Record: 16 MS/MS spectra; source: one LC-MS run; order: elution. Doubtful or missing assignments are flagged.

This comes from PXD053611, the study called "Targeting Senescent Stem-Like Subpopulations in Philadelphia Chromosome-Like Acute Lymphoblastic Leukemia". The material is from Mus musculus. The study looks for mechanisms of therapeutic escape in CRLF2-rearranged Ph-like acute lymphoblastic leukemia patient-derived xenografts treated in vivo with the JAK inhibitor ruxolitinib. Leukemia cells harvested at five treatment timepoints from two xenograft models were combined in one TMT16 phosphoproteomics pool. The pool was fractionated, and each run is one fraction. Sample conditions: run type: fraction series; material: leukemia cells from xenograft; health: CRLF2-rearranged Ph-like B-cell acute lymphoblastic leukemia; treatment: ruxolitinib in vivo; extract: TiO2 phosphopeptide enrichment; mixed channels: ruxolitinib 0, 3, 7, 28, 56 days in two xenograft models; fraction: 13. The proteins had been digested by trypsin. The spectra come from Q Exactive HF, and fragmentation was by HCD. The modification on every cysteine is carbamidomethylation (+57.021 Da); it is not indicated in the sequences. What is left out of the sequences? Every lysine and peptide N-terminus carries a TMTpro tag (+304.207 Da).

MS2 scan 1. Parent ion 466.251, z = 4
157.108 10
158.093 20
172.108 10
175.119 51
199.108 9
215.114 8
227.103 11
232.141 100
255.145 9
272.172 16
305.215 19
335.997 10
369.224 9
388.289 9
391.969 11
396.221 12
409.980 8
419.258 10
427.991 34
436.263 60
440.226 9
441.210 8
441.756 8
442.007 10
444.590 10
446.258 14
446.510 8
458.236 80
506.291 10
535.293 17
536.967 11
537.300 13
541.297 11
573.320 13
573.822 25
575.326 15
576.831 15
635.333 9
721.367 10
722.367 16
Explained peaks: 157.108: y1-H2O | 158.093: y1-NH3 | 175.119: y1 | 199.108: internal PE-CO | 215.114: y2-NH3 | 227.103: internal PE | 232.141: y2 | 305.215: intact tag | 396.221: b4++ | 419.258: b1 | 440.226: y4-H2O | 441.210: y4-NH3 | 441.756: precursor-H3PO4++++ | 442.007: precursor-H3PO4++++ iso1 | 458.236: y4 | 506.291: b2 | 635.333: b3 | 722.367: y9++
Candidates, best first:
#1 NSERKT[Phospho]PEGR (0.99)
Modified residues: phosphorylation on T6 | Calculated mass: 1860.9704 Da | Intensity explained: 54% | Cleavages seen: 7 of 9

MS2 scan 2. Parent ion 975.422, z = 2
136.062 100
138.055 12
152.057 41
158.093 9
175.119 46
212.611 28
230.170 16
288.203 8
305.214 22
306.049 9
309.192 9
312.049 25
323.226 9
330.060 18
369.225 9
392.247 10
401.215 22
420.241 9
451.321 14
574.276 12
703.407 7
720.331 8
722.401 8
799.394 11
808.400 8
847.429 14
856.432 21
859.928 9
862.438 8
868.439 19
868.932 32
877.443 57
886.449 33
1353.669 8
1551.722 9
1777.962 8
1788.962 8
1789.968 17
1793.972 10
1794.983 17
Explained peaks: 158.093: y1-NH3 | 175.119: y1 | 305.214: intact tag | 392.247: b1 | 401.215: y3 | 720.331: y6-H3PO4 | 722.401: b5
Candidates, best first:
#1 SGSSVS[Phospho]SRSYS[Phospho]PER (0.30)
#2 SGSSVSS[Phospho]RSYS[Phospho]PER (0.25)
#3 SGSSVS[Phospho]SRS[Phospho]YSPER (0.05)
#4 SGSSVSS[Phospho]RS[Phospho]YSPER (0.05)
The doubt is over which residue is modified.

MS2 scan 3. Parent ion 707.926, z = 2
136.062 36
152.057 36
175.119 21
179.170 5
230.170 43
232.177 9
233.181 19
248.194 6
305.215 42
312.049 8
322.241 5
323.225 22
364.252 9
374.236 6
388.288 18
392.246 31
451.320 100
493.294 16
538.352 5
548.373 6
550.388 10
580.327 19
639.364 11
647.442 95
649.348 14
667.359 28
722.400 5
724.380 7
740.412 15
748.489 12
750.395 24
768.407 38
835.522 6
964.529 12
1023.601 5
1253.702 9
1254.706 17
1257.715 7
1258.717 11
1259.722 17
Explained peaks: 305.215: intact tag | 364.252: a1 | 392.246: b1 | 451.320: y1 | 493.294: b2 | 550.388: y2 | 580.327: b3 | 639.364: a4 | 647.442: y3 | 649.348: b4-H2O | 667.359: b4 | 740.412: a5 | 748.489: y4 | 750.395: b5-H2O | 768.407: b5 | 835.522: y5 | 964.529: b7 | 1023.601: y7
Candidates, best first:
#1 STSSTPVK (0.99)
Modified residues: only the fixed ones | Calculated mass: 1413.8324 Da | Intensity explained: 60% | Cleavages seen: 7 of 7

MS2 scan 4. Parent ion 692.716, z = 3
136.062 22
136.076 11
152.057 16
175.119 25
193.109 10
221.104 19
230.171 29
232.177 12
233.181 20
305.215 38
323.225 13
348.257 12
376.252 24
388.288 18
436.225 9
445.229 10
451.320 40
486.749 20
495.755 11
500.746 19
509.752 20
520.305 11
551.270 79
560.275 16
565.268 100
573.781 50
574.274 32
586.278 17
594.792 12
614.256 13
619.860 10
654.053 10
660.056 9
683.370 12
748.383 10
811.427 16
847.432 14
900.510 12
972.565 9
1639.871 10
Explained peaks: 136.076: immonium Y | 305.215: intact tag | 348.257: a1 | 376.252: b1 | 451.320: y1 | 520.305: b3 | 660.056: precursor-H3PO4+++ | 683.370: b4 | 811.427: b5
Candidates, best first:
#1 ASGYQSS[Phospho]QKK (0.60)
#2 ASGYQS[Phospho]SQKK (0.35)
The doubt is over which residue is modified.

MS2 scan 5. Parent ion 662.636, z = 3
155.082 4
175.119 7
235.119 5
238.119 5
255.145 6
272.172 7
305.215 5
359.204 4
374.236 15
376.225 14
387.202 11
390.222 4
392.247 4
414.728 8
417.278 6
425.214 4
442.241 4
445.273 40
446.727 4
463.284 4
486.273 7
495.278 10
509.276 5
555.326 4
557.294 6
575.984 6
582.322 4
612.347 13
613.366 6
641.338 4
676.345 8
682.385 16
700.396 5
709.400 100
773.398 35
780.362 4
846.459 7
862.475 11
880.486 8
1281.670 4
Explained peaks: 175.119: y1 | 255.145: y2-NH3 | 272.172: y2 | 305.215: intact tag | 359.204: y3 | 387.202: y7++ | 392.247: b1 | 442.241: y4-CH4SO | 445.273: b2-H2O | 446.727: y8-H2O++ | 463.284: b2 | 555.326: y5-CH4SO | 612.347: y6-CH4SO | 613.366: b4-H2O | 676.345: y6 | 700.396: b5-H3PO4 | 709.400: y7-CH4SO | 773.398: y7 | 780.362: b5-H2O | 846.459: y8-CH4SO
Candidates, best first:
#1 SAPAS[Phospho]PT[Phospho]HPGLM[Oxidation]SPR (0.85)
#2 S[Phospho]APASPT[Phospho]HPGLM[Oxidation]SPR (0.15)
The doubt is over which residue is modified.
Modified residues: phosphorylation on S5, phosphorylation on T7 and oxidation on M12 | Calculated mass: 1984.8804 Da | Intensity explained: 66% | Cleavages seen: 7 of 14

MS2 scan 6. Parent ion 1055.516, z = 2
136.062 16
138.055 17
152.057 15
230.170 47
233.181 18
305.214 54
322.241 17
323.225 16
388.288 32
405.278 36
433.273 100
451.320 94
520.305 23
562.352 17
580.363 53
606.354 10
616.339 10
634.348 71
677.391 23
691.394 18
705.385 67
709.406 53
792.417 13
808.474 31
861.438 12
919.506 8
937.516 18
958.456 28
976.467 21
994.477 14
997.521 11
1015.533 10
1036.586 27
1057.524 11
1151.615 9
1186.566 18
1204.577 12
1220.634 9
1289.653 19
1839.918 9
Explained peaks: 305.214: intact tag | 405.278: a1 | 433.273: b1 | 451.320: y1 | 520.305: b2 | 562.352: y2-H2O | 580.363: y2 | 606.354: a3 | 616.339: b3-H2O | 634.348: b3 | 677.391: a4 | 691.394: y3-H2O | 705.385: b4 | 709.406: y3 | 792.417: b5 | 808.474: y4 | 861.438: b6-H3PO4 | 919.506: y5-H2O | 937.516: y5 | 976.467: b7-H3PO4 | 1036.586: y6 | 1151.615: y7 | 1204.577: b9-H3PO4 | 1220.634: y8-H3PO4
Candidates, best first:
#1 QSNASS[Phospho]DVEVEEK (0.99)
Modified residues: phosphorylation on S6 | Calculated mass: 2109.0124 Da | Intensity explained: 73% | Cleavages seen: 12 of 12

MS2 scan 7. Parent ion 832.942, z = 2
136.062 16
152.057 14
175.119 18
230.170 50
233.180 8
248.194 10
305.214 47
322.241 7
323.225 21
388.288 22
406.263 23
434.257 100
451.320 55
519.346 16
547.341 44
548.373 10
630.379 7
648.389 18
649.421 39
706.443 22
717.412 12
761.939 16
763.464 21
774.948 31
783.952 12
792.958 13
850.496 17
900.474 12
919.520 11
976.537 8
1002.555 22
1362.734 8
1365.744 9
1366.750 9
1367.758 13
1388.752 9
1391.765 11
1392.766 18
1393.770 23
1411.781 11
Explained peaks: 305.214: intact tag | 406.263: a1 | 434.257: b1 | 451.320: y1 | 519.346: a2 | 547.341: b2 | 630.379: b3-H2O | 648.389: b3 | 649.421: y3 | 706.443: y4 | 717.412: b4-H3PO4 | 763.464: y5 | 783.952: precursor-H3PO4++ | 850.496: y6 | 919.520: y7-H3PO4
Candidates, best first:
#1 ELTS[Phospho]SGGPTK (0.95)
Modified residues: phosphorylation on S4 | Calculated mass: 1663.8679 Da | Intensity explained: 53% | Cleavages seen: 8 of 9

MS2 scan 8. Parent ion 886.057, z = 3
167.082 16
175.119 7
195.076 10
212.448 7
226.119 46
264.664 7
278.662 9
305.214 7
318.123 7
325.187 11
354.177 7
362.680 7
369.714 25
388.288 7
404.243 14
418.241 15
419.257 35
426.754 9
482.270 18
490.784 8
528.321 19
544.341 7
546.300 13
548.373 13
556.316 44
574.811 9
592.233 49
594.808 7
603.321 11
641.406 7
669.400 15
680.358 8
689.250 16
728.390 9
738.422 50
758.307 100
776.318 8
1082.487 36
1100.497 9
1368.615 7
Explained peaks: 175.119: y1 | 226.119: internal PQ | 278.662: b2++ | 305.214: intact tag | 318.123: y2-NH3 | 325.187: internal PQV | 369.714: b4-H3PO4++ | 418.241: b5-H3PO4++ | 419.257: b1 | 482.270: b6-H3PO4++ | 528.321: a2 | 556.316: b2 | 592.233: y4 | 641.406: a3 | 669.400: b3 | 738.422: b4-H3PO4 | 758.307: y6-H3PO4 | 1082.487: y9-H3PO4 | 1368.615: y13-H3PO4
Candidates, best first:
#1 NHLS[Phospho]PQEGGATPQVPS[Phospho]PCCR (0.80)
#2 NHLS[Phospho]PQEGGAT[Phospho]PQVPSPCCR (0.05)
The doubt is over which residue is modified.

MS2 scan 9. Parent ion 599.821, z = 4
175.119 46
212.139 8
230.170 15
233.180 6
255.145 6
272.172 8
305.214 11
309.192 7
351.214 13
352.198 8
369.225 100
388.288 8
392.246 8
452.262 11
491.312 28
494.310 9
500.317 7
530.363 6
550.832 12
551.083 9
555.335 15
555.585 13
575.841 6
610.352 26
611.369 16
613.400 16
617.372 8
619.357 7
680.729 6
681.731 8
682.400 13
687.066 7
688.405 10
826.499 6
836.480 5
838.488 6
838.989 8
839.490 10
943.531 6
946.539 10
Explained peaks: 175.119: y1 | 255.145: y2-NH3 | 272.172: y2 | 305.214: intact tag | 351.214: y3-H2O | 352.198: y3-NH3 | 369.225: y3 | 392.246: b1 | 452.262: y4-H3PO4 | 491.312: y6-H3PO4++ | 494.310: b3++ | 530.363: internal PK | 575.841: b4++ | 610.352: b5-H3PO4++
Candidates, best first:
#1 SYKYS[Phospho]PKT[Phospho]PPR (0.99)
Modified residues: phosphorylation on S5 and phosphorylation on T8 | Calculated mass: 2395.2524 Da | Intensity explained: 54% | Cleavages seen: 6 of 10

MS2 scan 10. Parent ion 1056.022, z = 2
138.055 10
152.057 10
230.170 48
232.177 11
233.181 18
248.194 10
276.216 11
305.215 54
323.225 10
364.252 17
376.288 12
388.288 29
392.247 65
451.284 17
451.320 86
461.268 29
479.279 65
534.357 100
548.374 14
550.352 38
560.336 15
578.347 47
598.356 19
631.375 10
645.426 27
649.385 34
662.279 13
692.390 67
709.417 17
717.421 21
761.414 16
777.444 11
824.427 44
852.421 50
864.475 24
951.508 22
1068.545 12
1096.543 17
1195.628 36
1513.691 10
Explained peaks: 305.215: intact tag | 364.252: a1 | 392.247: b1 | 451.284: a2 | 451.320: y1 | 461.268: b2-H2O | 479.279: b2 | 534.357: y2-CH4SO | 550.352: a3 | 560.336: b3-H2O | 578.347: b3 | 598.356: y2 | 649.385: y3-CH4SO | 662.279: internal PFSSQD | 692.390: b4 | 777.444: y4-CH4SO | 824.427: a5 | 852.421: b5 | 864.475: y5-CH4SO | 951.508: y6-CH4SO | 1068.545: a7 | 1096.543: b7 | 1195.628: y8-CH4SO | 1513.691: b11
Candidates, best first:
#1 SSVNCPFSSQDM[Oxidation]K (0.99)
Modified residues: oxidation on M12 | Calculated mass: 2110.0320 Da | Intensity explained: 76% | Cleavages seen: 8 of 12

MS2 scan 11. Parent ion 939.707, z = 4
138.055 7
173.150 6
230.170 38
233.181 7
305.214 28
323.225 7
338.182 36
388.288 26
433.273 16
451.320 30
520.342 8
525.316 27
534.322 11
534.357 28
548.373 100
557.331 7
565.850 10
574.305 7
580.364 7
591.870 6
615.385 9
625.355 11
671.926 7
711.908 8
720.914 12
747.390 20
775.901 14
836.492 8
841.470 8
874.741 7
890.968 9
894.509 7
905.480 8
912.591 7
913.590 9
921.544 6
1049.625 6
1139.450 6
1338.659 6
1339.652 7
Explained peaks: 305.214: intact tag | 433.273: b1 | 451.320: y1 | 520.342: internal SK | 525.316: b4-H3PO4++ | 534.357: y4++ | 548.373: y2 | 574.305: b4++ | 591.870: y5++ | 625.355: b6-H3PO4++ | 711.908: y7-H2O++ | 720.914: y7++ | 747.390: b8-H3PO4++ | 775.901: b9-H3PO4++ | 905.480: y11-H3PO4++ | 1049.625: b4-H3PO4
Candidates, best first:
#1 QKS[Phospho]DAEEDGVTGS[Phospho]QDEEDSKPK (0.90)
#2 QKS[Phospho]DAEEDGVT[Phospho]GSQDEEDSKPK (0.10)
The doubt is over which residue is modified.
Modified residues: phosphorylation on S3 and phosphorylation on S13 | Calculated mass: 3754.7970 Da | Intensity explained: 56% | Cleavages seen: 7 of 21

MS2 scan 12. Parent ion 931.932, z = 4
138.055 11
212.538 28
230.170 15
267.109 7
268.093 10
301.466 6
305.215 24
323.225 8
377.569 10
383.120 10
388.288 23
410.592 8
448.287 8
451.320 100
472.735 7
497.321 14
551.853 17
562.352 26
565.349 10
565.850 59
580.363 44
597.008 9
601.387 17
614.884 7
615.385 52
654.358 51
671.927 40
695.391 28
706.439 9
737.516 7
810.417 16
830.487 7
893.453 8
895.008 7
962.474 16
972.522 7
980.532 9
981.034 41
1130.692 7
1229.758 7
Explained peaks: 305.215: intact tag | 377.569: b4+++ | 410.592: b5+++ | 448.287: b6+++ | 451.320: y1 | 497.321: b3++ | 562.352: y2-H2O | 565.850: b4++ | 580.363: y2 | 597.008: b10+++ | 615.385: b5++ | 654.358: b12+++ | 671.927: b6++ | 695.391: y3 | 706.439: b7-H2O++ | 737.516: b1 | 810.417: y4 | 830.487: b9++ | 893.453: y5-H3PO4 | 895.008: b10++ | 972.522: b12-NH3++ | 981.034: b12++ | 1130.692: b4 | 1229.758: b5
Candidates, best first:
#1 KQQHVISTEEGDMMETNS[Phospho]T[Phospho]DDEK (0.55)
#2 KQQHVISTEEGDMMET[Phospho]NST[Phospho]DDEK (0.30)
#3 KQQHVISTEEGDMMET[Phospho]NS[Phospho]TDDEK (0.10)
The doubt is over which residue is modified.

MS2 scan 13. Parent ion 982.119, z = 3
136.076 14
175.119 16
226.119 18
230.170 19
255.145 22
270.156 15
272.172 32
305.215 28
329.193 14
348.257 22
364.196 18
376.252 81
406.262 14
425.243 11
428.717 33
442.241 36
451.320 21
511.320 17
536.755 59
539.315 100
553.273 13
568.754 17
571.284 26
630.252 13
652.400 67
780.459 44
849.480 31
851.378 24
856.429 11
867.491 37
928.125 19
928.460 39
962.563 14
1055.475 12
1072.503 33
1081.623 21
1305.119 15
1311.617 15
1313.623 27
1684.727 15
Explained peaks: 136.076: immonium Y | 175.119: y1 | 226.119: internal PQ | 255.145: y2-NH3 | 272.172: y2 | 305.215: intact tag | 348.257: a1 | 376.252: b1 | 442.241: y4-CH4SO | 511.320: a2 | 536.755: y9-CH4SO++ | 539.315: b2 | 568.754: y9++ | 571.284: y5-CH4SO | 652.400: b3 | 780.459: b4 | 849.480: b5-H2O | 856.429: y7-CH4SO | 867.491: b5 | 962.563: b6-H2O | 1072.503: y9-CH4SO | 1081.623: b7
Candidates, best first:
#1 AYLQSITPQGYS[Phospho]DSEERESM[Oxidation]PR (0.60)
#2 AYLQSITPQGY[Phospho]SDSEERESM[Oxidation]PR (0.15)
#3 AYLQSIT[Phospho]PQGYSDSEERESM[Oxidation]PR (0.05)
The doubt is over which residue is modified.

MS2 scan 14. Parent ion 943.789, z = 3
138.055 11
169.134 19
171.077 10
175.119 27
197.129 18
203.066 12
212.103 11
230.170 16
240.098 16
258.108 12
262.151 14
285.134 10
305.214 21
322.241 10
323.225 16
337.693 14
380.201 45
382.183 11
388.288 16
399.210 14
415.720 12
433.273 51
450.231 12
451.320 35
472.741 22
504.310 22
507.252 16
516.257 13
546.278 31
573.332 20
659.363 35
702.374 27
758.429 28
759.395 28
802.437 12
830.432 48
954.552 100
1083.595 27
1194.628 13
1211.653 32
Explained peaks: 169.134: internal PV-CO | 175.119: y1 | 197.129: internal PV | 203.066: internal SD | 240.098: internal QE-H2O | 258.108: internal QE | 262.151: y2 | 285.134: internal FH | 305.214: intact tag | 382.183: y3-NH3 | 399.210: y3 | 433.273: b1 | 504.310: b2 | 546.278: y4 | 573.332: b3-H3PO4 | 659.363: y5 | 702.374: b4-H3PO4 | 758.429: y6 | 759.395: b5-H3PO4 | 830.432: b6-H3PO4 | 954.552: y8 | 1083.595: y9 | 1194.628: y10-NH3 | 1211.653: y10
Candidates, best first:
#1 QAS[Phospho]EGANSTSDSVQEPVVLFHSR (0.99)
Modified residues: phosphorylation on S3 | Calculated mass: 2828.3303 Da | Intensity explained: 70% | Cleavages seen: 11 of 22

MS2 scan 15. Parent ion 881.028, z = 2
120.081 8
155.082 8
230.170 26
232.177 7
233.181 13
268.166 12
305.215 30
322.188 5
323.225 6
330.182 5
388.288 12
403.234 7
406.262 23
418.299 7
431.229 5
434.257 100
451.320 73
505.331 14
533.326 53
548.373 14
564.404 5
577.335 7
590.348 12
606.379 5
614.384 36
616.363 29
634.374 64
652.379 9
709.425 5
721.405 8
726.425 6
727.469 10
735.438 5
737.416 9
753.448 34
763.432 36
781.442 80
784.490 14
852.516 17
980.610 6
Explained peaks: 120.081: immonium F | 155.082: internal PG | 268.166: internal PGL | 305.215: intact tag | 406.262: a1 | 431.229: internal PGLY | 434.257: b1 | 451.320: y1 | 505.331: a2 | 533.326: b2 | 606.379: a3 | 614.384: y2 | 616.363: b3-H2O | 634.374: b3 | 727.469: y3 | 753.448: a4 | 763.432: b4-H2O | 781.442: b4 | 784.490: y4 | 980.610: y6
Candidates, best first:
#1 EVTFVPGLYK (0.99)
Modified residues: only the fixed ones | Calculated mass: 1760.0370 Da | Intensity explained: 78% | Cleavages seen: 8 of 9

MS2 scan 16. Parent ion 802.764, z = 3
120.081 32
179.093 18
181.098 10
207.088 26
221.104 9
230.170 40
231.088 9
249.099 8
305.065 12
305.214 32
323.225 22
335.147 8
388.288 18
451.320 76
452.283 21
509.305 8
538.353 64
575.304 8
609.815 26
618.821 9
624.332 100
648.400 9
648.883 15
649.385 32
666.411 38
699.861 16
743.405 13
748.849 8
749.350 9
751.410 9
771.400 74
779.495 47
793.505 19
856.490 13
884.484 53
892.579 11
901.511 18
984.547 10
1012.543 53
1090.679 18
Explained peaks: 120.081: immonium F | 305.065: internal HS[Phospho] | 305.214: intact tag | 451.320: y1 | 452.283: b1 | 509.305: b2 | 538.353: y2 | 575.304: b7++ | 609.815: b8-H3PO4++ | 624.332: b3 | 648.400: y3-H2O | 648.883: y9-H3PO4++ | 649.385: y3-NH3 | 666.411: y3 | 743.405: a4 | 748.849: b10-H2O++ | 749.350: b10-H2O++ iso1 | 771.400: b4 | 779.495: y4 | 856.490: a5 | 884.484: b5 | 892.579: y5 | 984.547: a6 | 1012.543: b6 | 1090.679: y7
Candidates, best first:
#1 FGDFLQHS[Phospho]PTILQSK (0.99)
Modified residues: phosphorylation on S8 | Calculated mass: 2405.2641 Da | Intensity explained: 77% | Cleavages seen: 13 of 14